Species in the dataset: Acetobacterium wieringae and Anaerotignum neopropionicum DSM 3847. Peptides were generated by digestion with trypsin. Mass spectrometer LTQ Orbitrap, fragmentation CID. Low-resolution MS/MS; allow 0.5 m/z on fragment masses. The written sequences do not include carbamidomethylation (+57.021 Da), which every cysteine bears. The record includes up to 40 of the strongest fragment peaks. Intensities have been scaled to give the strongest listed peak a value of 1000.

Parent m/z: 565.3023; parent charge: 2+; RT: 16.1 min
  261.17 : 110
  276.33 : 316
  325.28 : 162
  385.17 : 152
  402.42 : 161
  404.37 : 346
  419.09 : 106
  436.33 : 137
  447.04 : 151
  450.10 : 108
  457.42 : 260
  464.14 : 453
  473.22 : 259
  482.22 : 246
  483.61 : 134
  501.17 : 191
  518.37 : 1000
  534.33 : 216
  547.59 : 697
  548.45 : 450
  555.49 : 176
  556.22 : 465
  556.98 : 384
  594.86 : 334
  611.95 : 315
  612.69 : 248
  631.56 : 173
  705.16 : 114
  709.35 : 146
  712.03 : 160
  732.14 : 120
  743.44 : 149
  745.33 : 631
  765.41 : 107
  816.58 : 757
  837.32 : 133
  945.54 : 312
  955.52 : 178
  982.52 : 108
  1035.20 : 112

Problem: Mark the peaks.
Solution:
y2 +TR 276.33
y3 +Q 404.37
y4 +N 518.37
y5 +L 631.56
y6 +N 745.33
y7 +A 816.58
y8 +E 945.54
b4 385.17
b6 +NL 612.69
b9 +NQT 955.52
b5-NH3 482.22
b7-NH3 709.35
precursor-H2O^2 556.22

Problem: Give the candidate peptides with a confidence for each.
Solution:
#1 ALEANLNQTR 99%

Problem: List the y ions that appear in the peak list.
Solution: y2, y3, y4, y5, y6, y7 and y8.

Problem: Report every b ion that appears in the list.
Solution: b4, b6 and b9.

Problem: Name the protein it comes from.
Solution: Pyruvate, phosphate dikinase (FXB42_15280, A0A5D0WH96, Acetobacterium wieringae), residues 9 to 18; the same sequence is also encoded elsewhere (other genes: 2).

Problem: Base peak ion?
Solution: The ion observed at m/z 518.37 is y4. It represents the last 4 residues (NQTR), charge 1+.